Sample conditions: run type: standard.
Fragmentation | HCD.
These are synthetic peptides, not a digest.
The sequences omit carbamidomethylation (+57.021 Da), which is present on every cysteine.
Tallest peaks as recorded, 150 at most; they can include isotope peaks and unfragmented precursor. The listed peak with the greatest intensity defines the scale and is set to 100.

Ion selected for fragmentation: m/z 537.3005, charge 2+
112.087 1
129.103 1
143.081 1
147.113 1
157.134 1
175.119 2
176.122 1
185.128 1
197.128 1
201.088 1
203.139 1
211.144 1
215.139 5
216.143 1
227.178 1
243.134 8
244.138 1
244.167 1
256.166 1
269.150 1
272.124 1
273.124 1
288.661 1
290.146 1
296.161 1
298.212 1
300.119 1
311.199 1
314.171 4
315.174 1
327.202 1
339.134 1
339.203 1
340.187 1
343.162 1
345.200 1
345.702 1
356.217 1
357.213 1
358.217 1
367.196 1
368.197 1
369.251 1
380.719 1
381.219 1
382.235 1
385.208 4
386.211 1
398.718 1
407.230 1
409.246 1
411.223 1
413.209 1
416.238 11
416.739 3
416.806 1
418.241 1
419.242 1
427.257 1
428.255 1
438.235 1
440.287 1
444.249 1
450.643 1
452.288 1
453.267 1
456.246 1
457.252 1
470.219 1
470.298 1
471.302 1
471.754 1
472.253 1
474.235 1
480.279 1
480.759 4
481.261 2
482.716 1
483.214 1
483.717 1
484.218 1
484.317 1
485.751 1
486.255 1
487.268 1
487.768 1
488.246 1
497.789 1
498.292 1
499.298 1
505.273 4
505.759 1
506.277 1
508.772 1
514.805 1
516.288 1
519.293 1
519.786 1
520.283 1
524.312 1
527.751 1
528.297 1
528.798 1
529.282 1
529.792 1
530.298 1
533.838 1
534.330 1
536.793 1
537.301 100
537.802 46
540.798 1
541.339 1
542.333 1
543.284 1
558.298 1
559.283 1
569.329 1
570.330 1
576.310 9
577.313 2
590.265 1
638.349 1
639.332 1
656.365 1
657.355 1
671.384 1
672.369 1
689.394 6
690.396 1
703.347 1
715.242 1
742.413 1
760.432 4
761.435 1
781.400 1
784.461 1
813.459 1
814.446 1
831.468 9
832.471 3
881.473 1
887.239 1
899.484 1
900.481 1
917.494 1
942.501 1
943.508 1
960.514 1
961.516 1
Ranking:
* LEAALASKDR (confidence 99%)
PTMs: none
Chemical formula: C45H80N14O16
Calculated mass: 1072.5877 Da
Precursor mass error: -1.1 ppm
Neutral mass: 1072.586 Da
Residues the ladder does not order: none
Fragment ions:
| m/z | ion |
|---|---|
| 112.087 | immonium R-17 |
| 143.081 | int. AA |
| 157.134 | int. AL-28 |
| 175.119 | y1 |
| 176.122 | y1 M+1 |
| 185.128 | int. AL |
| 201.088 | int. EA |
| 215.139 | a2 |
| 216.143 | a2 M+1 |
| 243.134 | b2 |
| 244.138 | b2 M+1 |
| 256.166 | int. AAL |
| 272.124 | int. EAA |
| 288.661 | y5^2 |
| 290.146 | y2 |
| 296.161 | b3-18 |
| 314.171 | b3 |
| 315.174 | b3 M+1 |
| 327.202 | int. AALA |
| 345.200 | y6^2 |
| 345.702 | y6^2 M+1 |
| 357.213 | a4 |
| 358.217 | a4 M+1 |
| 367.196 | b4-18 |
| 368.197 | b4-18 M+1 |
| 380.719 | y7^2 |
| 381.219 | y7^2 M+1 |
| 385.208 | b4 |
| 386.211 | b4 M+1 |
| 407.230 | y8-18^2 |
| 416.238 | y8^2 |
| 416.739 | y8^2 M+1 |
| 418.241 | y3 |
| 419.242 | y3 M+1 |
| 470.298 | a5 |
| 471.302 | a5 M+1 |
| 471.754 | y9-18^2 |
| 472.253 | y9-18^2 M+1 |
| 480.279 | b5-18 |
| 480.759 | y9^2 |
| 481.261 | y9^2 M+1 |
| 488.246 | y4-17 |
| 498.292 | b5 |
| 499.298 | b5 M+1 |
| 505.273 | y4 |
| 506.277 | y4 M+1 |
| 528.297 | prec-18^2 |
| 528.798 | prec-18^2 M+1 |
| 537.301 | prec^2 |
| 537.802 | prec^2 M+1 |
| 558.298 | y5-18 |
| 559.283 | y5-17 |
| 569.329 | b6 |
| 570.330 | b6 M+1 |
| 576.310 | y5 |
| 577.313 | y5 M+1 |
| 638.349 | b7-18 |
| 656.365 | b7 |
| 671.384 | y6-18 |
| 672.369 | y6-17 |
| 689.394 | y6 |
| 690.396 | y6 M+1 |
| 742.413 | y7-18 |
| 760.432 | y7 |
| 761.435 | y7 M+1 |
| 784.461 | b8 |
| 813.459 | y8-18 |
| 814.446 | y8-17 |
| 831.468 | y8 |
| 832.471 | y8 M+1 |
| 881.473 | b9-18 |
| 899.484 | b9 |
| 900.481 | b9 M+1 |
| 942.501 | y9-18 |
| 943.508 | y9-18 M+1 |
| 960.514 | y9 |
| 961.516 | y9 M+1 |